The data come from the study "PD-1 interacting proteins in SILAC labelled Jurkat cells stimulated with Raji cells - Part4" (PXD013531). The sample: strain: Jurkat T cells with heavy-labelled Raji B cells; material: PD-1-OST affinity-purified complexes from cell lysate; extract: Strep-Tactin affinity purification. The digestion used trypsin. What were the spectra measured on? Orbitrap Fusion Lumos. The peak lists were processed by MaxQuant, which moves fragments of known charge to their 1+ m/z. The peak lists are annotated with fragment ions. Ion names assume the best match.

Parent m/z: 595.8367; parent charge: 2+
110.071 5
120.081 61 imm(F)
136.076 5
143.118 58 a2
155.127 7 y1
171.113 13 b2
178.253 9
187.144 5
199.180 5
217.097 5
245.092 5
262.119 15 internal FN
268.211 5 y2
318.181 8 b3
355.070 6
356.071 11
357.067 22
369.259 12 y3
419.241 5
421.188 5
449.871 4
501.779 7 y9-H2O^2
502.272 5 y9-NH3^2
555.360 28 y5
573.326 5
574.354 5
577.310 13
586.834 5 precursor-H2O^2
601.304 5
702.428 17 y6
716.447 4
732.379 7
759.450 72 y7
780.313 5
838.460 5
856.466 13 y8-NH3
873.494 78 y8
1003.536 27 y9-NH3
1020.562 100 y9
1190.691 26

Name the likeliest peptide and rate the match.
* GIFNGFSVTLK[+8.0142]	very high

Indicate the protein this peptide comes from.
Solute carrier family 25 member 3 (SLC25A3, Q00325), residues 102 to 112.

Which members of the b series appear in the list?
b2 and b3.

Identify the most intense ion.
That's y9 at m/z 1020.562, in other words the last 9 residues (FNGFSVTLK), charge 1+.